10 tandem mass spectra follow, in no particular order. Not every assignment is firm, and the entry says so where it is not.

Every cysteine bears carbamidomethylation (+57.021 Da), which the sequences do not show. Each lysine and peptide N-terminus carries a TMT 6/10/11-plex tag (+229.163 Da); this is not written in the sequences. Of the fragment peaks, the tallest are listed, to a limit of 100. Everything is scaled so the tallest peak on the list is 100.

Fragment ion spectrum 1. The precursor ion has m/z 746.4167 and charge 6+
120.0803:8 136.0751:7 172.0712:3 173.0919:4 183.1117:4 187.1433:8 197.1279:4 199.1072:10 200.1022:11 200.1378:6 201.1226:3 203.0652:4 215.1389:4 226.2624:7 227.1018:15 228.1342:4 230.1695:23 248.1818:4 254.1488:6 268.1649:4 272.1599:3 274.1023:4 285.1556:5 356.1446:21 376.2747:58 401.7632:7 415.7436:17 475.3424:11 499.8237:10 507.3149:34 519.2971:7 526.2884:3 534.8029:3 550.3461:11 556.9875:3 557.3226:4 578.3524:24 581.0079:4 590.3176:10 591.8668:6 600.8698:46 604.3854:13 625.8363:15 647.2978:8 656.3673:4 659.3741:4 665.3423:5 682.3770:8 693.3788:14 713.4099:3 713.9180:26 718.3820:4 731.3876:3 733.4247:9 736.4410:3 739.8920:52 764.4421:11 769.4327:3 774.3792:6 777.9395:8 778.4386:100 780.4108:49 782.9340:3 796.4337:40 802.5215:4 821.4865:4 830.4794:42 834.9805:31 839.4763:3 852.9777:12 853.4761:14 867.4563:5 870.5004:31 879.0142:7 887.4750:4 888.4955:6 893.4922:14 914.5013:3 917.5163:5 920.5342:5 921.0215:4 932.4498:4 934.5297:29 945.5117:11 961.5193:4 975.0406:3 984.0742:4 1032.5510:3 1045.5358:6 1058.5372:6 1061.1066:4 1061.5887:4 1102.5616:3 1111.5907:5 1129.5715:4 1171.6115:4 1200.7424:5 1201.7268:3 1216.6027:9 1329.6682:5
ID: QSKPVTTPEEIAQVATISAN[+0.9840]GDKEIGNIISDAMK, fairly high
Bond coverage: 18 of 33
From protein: 60 kDa heat shock protein, mitochondrial (HSPD1, P10809)
Fragment matches: 172.0712 internal-GN; 173.0919 internal-AT; 183.1117 internal-VT-H2O; 187.1433 internal-TI-CO; 197.1279 internal-PV; 199.1072 internal-TP; 200.1022 internal-AQ; 200.1378 internal-QV-CO; 201.1226 internal-VT; 203.0652 internal-SD; 215.1389 internal-TI; 227.1018 internal-PE; 228.1342 internal-QV; 230.1695 cleaved tag; 254.1488 internal-VAT-H2O; 272.1599 internal-VAT; 274.1023 internal-SAN[+0.9840]; 285.1556 internal-IGN; 356.1446 internal-PEE; 376.2747 y1; 401.7632 b3++; 499.8237 b5++; 507.3149 y2; 550.3461 b6++; 578.3524 y3; 591.8668 b7-H2O++; 600.8698 b7++; 693.3788 y4; 713.9180 b9++; 769.4327 b10-H2O++; 778.4386 b10++; 780.4108 y5; 802.5215 b3; 834.9805 b11++; 870.5004 b12++; 893.4922 y6; 934.5297 b13++; 975.0406 y14++; 1032.5510 y15++; 1061.1066 b16-H2O++; 1061.5887 b16-NH3++; 1111.5907 y17++; 1200.7424 b7

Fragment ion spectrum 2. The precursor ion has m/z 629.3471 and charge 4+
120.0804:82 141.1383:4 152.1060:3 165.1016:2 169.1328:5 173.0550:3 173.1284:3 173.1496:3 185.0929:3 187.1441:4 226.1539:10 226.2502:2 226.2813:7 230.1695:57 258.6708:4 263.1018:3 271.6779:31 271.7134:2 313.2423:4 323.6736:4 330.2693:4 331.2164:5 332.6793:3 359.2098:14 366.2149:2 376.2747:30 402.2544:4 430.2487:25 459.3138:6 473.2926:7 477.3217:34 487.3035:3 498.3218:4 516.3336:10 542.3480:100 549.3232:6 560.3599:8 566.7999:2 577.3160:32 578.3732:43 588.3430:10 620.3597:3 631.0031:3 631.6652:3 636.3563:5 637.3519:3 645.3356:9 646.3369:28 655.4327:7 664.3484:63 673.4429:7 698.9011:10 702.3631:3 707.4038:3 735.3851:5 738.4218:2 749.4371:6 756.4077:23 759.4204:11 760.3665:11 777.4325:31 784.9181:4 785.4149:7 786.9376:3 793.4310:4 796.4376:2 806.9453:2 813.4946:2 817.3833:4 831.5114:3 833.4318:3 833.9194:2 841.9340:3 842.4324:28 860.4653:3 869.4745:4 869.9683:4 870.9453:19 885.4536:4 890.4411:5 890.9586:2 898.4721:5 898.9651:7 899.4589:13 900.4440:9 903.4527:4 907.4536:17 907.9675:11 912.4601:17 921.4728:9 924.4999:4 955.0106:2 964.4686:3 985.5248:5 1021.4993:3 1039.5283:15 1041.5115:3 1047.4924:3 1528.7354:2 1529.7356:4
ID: EAFSLFDKDGDGTIT[-18.0106]TK, low / EAFSLFDKDGDGT[-18.0106]ITTK, very low
Positional isomers that this scan does not fully resolve.
Fragment matches (first sequence): 120.0804 immonium F; 173.0550 internal-DG; 185.0929 internal-T[-18.0106]T; 230.1695 cleaved tag; 263.1018 internal-FD; 271.6779 y3-H2O++; 331.2164 a1; 359.2098 b1; 376.2747 y1; 402.2544 a2; 430.2487 b2; 459.3138 y2-H2O; 473.2926 internal-DK; 477.3217 y2; 542.3480 y3-H2O; 549.3232 a3; 560.3599 y3; 577.3160 b3; 620.3597 internal-FDK; 636.3563 a4; 645.3356 internal-DKDG; 646.3369 b4-H2O; 655.4327 y4-H2O; 664.3484 b4; 673.4429 y4; 698.9011 b8++; 735.3851 internal-FDKD; 738.4218 y10++; 749.4371 a5; 756.4077 b9++; 759.4204 b5-H2O; 777.4325 b5; 784.9181 b10++; 785.4149 b10++ isotope; 786.9376 y11-H2O++; 813.4946 y6-H2O; 831.5114 y6; 833.4318 b11-H2O++; 833.9194 b11-NH3++; 842.4324 b11++; 860.4653 y12-H2O++; 869.4745 y12++; 869.9683 y12++ isotope; 870.9453 b12++; 912.4601 b13-H2O++; 921.4728 b13++; 924.4999 b6; 1039.5283 b7

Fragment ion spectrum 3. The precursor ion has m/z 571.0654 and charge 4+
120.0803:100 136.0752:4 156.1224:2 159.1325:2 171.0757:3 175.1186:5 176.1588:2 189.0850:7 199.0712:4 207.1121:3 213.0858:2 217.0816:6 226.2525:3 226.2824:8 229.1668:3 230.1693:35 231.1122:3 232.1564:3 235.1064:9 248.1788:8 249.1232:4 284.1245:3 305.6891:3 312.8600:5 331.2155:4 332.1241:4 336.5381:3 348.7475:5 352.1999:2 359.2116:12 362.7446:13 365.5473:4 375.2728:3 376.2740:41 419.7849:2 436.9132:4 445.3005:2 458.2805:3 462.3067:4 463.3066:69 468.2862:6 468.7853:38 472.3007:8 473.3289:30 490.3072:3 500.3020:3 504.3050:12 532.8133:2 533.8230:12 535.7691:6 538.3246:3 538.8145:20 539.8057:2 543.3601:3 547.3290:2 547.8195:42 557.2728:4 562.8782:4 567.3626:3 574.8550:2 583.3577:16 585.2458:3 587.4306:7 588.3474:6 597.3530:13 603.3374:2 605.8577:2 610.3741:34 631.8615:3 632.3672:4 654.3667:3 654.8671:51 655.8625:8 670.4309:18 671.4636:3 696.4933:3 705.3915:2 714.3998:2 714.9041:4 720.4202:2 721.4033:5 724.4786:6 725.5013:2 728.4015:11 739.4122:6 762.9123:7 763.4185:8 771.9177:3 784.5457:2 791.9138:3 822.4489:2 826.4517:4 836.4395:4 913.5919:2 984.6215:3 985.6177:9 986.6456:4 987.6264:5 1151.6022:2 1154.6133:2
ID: KHPDASVN[+0.9840]FSEFSK, high
Bond coverage: 12 of 13
From protein: High mobility group protein B1 (HMGB1, P09429)
Fragment matches: 120.0803 immonium F; 189.0850 internal-SE-CO; 199.0712 internal-SE-H2O; 207.1121 internal-FS-CO; 213.0858 internal-PD; 217.0816 internal-SE; 230.1693 cleaved tag; 232.1564 y2++; 235.1064 internal-FS; 284.1245 internal-PDA; 305.6891 y3++; 312.8600 b4+++; 336.5381 b5+++; 362.7446 b2++; 365.5473 b6+++; 376.2740 y1; 436.9132 b8+++; 445.3005 y2-H2O; 463.3066 y2; 468.7853 b4++; 504.3050 b5++; 535.7691 y7-H2O++; 538.8145 b6-H2O++; 547.8195 b6++; 585.2458 internal-PDASVN[+0.9840]; 587.4306 b1; 588.3474 b7-H2O++; 597.3530 b7++; 610.3741 y3; 654.8671 b8++; 696.4933 a2; 721.4033 y4-H2O; 724.4786 b2; 728.4015 b9++; 739.4122 y4; 762.9123 b10-H2O++; 763.4185 b10-H2O++ isotope; 771.9177 b10++; 826.4517 y5; 836.4395 b11++

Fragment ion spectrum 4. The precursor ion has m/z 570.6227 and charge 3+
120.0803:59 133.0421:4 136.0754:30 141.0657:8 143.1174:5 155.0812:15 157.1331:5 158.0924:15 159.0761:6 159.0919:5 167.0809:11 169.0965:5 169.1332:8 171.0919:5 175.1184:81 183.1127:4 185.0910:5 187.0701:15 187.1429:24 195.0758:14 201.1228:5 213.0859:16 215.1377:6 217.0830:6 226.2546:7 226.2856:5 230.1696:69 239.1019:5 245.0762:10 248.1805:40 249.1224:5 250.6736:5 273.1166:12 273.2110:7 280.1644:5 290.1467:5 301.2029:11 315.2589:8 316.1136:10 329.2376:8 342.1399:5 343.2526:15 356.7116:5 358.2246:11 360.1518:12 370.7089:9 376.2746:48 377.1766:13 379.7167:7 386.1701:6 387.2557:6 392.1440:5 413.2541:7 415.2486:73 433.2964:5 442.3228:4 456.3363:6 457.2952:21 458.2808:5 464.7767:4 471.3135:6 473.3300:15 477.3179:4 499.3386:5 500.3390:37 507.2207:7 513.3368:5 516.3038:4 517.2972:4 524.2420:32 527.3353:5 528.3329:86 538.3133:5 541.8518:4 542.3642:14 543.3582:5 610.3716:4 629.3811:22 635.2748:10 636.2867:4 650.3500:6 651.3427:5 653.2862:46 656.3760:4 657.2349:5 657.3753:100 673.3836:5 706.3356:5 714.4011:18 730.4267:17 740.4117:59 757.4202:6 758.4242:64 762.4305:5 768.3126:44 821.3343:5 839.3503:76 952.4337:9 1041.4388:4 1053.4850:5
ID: AGGIETIAN[+0.9840]EFSDR, high
Bond coverage: 13 of 13
From protein: Heat shock protein 105 kDa (HSPH1, Q92598)
Fragment matches: 120.0803 immonium F; 158.0924 y1-NH3; 159.0761 internal-AN[+0.9840]-CO; 175.1184 y1; 187.0701 internal-AN[+0.9840]; 187.1429 internal-TI-CO; 215.1377 internal-TI; 217.0830 internal-N[+0.9840]E-CO; 230.1696 cleaved tag; 245.0762 internal-N[+0.9840]E; 273.1166 y2-NH3; 273.2110 a1; 290.1467 y2; 301.2029 b1; 316.1136 internal-AN[+0.9840]E; 358.2246 b2; 360.1518 y3-NH3; 377.1766 y3; 387.2557 a3; 392.1440 internal-N[+0.9840]EF; 415.2486 b3; 500.3390 a4; 507.2207 y4-NH3; 524.2420 y4; 528.3329 b4; 629.3811 a5; 635.2748 y5-H2O; 653.2862 y5; 657.3753 b5; 730.4267 a6; 740.4117 b6-H2O; 758.4242 b6; 768.3126 y6; 821.3343 y7-H2O; 839.3503 y7; 952.4337 y8; 1053.4850 y9

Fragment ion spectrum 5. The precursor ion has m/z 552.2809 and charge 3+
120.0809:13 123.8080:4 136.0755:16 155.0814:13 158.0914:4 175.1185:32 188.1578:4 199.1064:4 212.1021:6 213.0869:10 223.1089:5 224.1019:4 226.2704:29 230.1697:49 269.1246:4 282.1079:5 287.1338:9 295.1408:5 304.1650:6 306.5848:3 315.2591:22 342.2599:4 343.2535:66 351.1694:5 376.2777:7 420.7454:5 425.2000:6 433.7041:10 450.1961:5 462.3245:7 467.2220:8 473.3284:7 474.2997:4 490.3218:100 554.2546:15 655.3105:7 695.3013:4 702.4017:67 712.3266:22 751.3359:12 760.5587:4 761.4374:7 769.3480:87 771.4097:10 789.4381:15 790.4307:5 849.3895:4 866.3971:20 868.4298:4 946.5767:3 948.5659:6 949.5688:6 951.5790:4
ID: IFPDSPGGTSYER, high
Bond coverage: 11 of 12
From protein: NADH dehydrogenase [ubiquinone] 1 beta subcomplex subunit 9 (NDUFB9, Q9Y6M9)
Fragment matches: 120.0809 immonium F; 136.0755 immonium Y; 155.0814 internal-PG; 158.0914 y1-NH3; 175.1185 y1; 212.1021 internal-PGG; 213.0869 internal-PD; 230.1697 cleaved tag; 287.1338 y2-NH3; 304.1650 y2; 315.2591 a1; 343.2535 b1; 433.7041 y8++; 450.1961 y3-NH3; 462.3245 a2; 467.2220 y3; 490.3218 b2; 554.2546 y4; 655.3105 y5; 695.3013 y6-NH3; 702.4017 b4; 712.3266 y6; 751.3359 y7-H2O; 761.4374 a5; 769.3480 y7; 789.4381 b5; 866.3971 y8

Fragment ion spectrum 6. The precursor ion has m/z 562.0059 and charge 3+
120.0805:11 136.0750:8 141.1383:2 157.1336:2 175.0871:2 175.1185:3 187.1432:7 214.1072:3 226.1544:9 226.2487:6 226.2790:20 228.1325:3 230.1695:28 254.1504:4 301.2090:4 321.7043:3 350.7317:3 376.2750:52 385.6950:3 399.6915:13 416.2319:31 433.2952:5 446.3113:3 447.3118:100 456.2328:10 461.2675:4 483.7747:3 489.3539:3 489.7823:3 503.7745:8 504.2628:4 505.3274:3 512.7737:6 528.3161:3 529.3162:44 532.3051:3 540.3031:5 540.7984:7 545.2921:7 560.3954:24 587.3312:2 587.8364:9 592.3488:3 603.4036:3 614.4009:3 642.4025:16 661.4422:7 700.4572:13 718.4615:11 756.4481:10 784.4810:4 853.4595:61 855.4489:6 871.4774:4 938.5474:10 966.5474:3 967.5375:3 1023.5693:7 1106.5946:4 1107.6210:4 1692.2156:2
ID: ADLINN[-17.0265]LGTIAK, medium
Fragment matches: 228.1325 internal-IN; 230.1695 cleaved tag; 301.2090 b1; 350.7317 y5-H2O++; 376.2750 y1; 416.2319 b2; 447.3118 y2; 529.3162 b3; 560.3954 y3; 642.4025 b4; 661.4422 y4; 700.4572 y5-H2O; 718.4615 y5; 756.4481 b5; 853.4595 b6; 938.5474 a7; 966.5474 b7; 1023.5693 b8; 1106.5946 b9-H2O

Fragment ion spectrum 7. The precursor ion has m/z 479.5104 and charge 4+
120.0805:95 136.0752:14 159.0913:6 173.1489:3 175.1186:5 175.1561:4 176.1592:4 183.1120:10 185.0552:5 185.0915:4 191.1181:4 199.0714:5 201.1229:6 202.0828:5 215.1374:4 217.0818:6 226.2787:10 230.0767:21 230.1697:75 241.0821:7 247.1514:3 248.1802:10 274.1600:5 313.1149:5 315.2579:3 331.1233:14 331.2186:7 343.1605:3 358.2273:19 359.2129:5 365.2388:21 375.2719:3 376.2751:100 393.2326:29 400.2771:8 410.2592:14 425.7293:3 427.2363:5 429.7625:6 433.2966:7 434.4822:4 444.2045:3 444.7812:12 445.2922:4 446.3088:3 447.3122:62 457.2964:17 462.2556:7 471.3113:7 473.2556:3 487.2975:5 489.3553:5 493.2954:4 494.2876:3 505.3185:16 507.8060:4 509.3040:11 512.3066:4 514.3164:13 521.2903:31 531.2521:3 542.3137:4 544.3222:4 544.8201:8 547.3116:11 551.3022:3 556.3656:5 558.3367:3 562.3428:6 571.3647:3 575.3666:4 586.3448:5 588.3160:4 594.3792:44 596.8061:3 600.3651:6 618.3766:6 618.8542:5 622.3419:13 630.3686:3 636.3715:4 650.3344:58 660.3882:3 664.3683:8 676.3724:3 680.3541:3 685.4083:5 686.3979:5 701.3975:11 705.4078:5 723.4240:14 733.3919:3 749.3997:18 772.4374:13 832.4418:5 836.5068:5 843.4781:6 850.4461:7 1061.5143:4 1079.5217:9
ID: YQEVTNN[+0.9840]LEFAK, low / YQEVTN[+0.9840]NLEFAK, low
From protein: Caprin-1 (CAPRIN1, Q14444)
Fragment matches (first sequence): 120.0805 immonium F; 136.0752 immonium Y; 183.1120 internal-VT-H2O; 201.1229 internal-VT; 202.0828 internal-NN[+0.9840]-CO; 230.0767 internal-NN[+0.9840]; 230.1697 cleaved tag; 313.1149 internal-TNN[+0.9840]-H2O; 331.1233 internal-TNN[+0.9840]; 343.1605 internal-NN[+0.9840]L; 365.2388 a1; 376.2751 y1; 393.2326 b1; 447.3122 y2; 493.2954 a2; 521.2903 b2; 594.3792 y3; 622.3419 a3; 650.3344 b3; 705.4078 y4-H2O; 723.4240 y4; 749.3997 b4; 832.4418 b5-H2O; 836.5068 y5; 850.4461 b5; 1061.5143 b7-H2O; 1079.5217 b7

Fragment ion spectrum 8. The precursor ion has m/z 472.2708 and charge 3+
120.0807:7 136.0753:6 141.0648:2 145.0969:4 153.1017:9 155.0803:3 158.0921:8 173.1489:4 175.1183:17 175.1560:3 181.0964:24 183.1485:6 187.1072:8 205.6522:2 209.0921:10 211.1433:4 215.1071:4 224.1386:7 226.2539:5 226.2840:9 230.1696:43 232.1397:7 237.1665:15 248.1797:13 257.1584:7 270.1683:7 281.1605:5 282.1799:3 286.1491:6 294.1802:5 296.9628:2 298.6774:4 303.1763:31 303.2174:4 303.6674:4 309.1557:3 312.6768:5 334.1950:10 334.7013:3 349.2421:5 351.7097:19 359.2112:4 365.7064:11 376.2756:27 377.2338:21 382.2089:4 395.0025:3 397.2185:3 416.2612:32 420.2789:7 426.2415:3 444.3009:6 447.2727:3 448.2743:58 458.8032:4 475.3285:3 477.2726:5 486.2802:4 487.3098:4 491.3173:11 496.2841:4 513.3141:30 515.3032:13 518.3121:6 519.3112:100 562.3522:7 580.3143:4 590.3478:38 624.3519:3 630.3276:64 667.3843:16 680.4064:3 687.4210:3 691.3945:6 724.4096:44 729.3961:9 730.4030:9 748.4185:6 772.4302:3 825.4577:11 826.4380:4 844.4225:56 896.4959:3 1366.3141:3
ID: FAAATGAT[-18.0106]PIAGR, fairly high
Bond coverage: 12 of 12
Fragment matches: 120.0807 immonium F; 153.1017 internal-T[-18.0106]P-CO; 155.0803 internal-AT[-18.0106]; 158.0921 y1-NH3; 175.1183 y1; 181.0964 internal-T[-18.0106]P; 183.1485 internal-PI-CO; 211.1433 internal-PI; 230.1696 cleaved tag; 232.1397 y2; 257.1584 y5++; 282.1799 internal-PIA; 286.1491 y3-NH3; 294.1802 internal-T[-18.0106]PI; 298.6774 y6++; 303.1763 y3; 309.1557 internal-GAT[-18.0106]P; 334.1950 y7++; 349.2421 a1; 377.2338 b1; 416.2612 y4; 420.2789 a2; 448.2743 b2; 491.3173 a3; 496.2841 y5-NH3; 513.3141 y5; 519.3112 b3; 562.3522 a4; 590.3478 b4; 667.3843 y7; 691.3945 b5; 724.4096 y8; 730.4030 b6-H2O; 748.4185 b6; 825.4577 y9; 896.4959 y10

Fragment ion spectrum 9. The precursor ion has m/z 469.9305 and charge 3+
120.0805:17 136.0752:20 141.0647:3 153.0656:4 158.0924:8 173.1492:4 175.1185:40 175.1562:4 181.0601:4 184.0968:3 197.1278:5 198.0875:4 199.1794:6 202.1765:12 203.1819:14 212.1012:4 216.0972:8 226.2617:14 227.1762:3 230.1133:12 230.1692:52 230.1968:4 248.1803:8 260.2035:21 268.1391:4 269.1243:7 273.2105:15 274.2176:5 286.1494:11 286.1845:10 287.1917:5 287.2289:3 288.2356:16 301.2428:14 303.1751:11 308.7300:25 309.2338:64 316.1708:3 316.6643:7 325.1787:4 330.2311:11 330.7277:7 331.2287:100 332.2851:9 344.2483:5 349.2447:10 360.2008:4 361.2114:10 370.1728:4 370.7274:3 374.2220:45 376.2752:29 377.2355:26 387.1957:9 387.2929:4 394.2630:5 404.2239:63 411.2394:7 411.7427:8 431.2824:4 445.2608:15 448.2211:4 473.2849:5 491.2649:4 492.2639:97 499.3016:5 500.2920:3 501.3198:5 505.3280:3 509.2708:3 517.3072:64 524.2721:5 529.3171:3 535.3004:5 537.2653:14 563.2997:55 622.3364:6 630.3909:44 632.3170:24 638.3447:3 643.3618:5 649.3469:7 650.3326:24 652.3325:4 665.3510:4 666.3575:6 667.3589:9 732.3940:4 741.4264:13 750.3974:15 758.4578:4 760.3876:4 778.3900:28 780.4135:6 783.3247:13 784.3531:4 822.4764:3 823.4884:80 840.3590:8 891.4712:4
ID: FN[+0.9840]ASQLITQR, high
Bond coverage: 9 of 9
From protein: Prohibitin-2 (PHB2, Q99623)
Fragment matches: 120.0805 immonium F; 158.0924 y1-NH3; 175.1185 y1; 230.1692 cleaved tag; 286.1494 y2-NH3; 303.1751 y2; 349.2447 a1; 377.2355 b1; 387.1957 y3-NH3; 404.2239 y3; 492.2639 b2; 499.3016 y4-H2O; 517.3072 y4; 535.3004 a3; 563.2997 b3; 622.3364 a4; 630.3909 y5; 632.3170 b4-H2O; 650.3326 b4; 741.4264 y6-NH3; 750.3974 a5; 778.3900 b5; 891.4712 b6

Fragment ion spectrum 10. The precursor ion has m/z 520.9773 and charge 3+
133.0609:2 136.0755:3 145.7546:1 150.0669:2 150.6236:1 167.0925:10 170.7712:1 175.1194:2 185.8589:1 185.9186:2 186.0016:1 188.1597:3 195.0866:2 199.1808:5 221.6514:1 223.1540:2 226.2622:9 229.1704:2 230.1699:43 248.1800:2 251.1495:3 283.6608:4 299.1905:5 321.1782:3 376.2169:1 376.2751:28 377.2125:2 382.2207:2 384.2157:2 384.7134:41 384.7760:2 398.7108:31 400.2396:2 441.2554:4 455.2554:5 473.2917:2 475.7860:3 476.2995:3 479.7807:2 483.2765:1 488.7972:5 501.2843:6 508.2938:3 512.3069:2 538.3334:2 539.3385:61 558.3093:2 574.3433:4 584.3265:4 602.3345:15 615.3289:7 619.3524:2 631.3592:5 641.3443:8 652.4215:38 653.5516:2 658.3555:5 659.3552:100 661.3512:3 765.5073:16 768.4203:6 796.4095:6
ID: S[-18.0106]TTTGHLIYK, medium / ST[-18.0106]TTGHLIYK, very low
Positional isomers that this scan does not fully resolve.
Fragment matches (first sequence): 136.0755 immonium Y; 167.0925 internal-GH-CO; 195.0866 internal-GH; 223.1540 internal-HL-CO; 230.1699 cleaved tag; 251.1495 internal-HL; 299.1905 b1; 376.2751 y1; 398.7108 b6++; 400.2396 b2; 455.2554 b7++; 473.2917 a3; 483.2765 b3-H2O; 501.2843 b3; 539.3385 y2; 574.3433 a4; 584.3265 b4-H2O; 602.3345 b4; 631.3592 a5; 641.3443 b5-H2O; 652.4215 y3; 659.3552 b5; 765.5073 y4; 768.4203 a6; 796.4095 b6

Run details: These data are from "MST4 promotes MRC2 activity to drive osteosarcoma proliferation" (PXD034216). The sample was prepared from Homo sapiens. Cell pellets lysed in SDT buffer, FASP trypsin digestion, TMT 6-plex labelling, high-pH reverse-phase fractionation, nanoLC C18 separation, Orbitrap data-dependent top10 HCD acquisition in positive mode. Sample details: strain: SaOS-2; material: osteosarcoma cells; tmt mix: MST4 overexpression and empty vector control, three replicates each. Enzymatic digestion was performed using trypsin. Note that the data were acquired on Orbitrap Fusion with HCD fragmentation.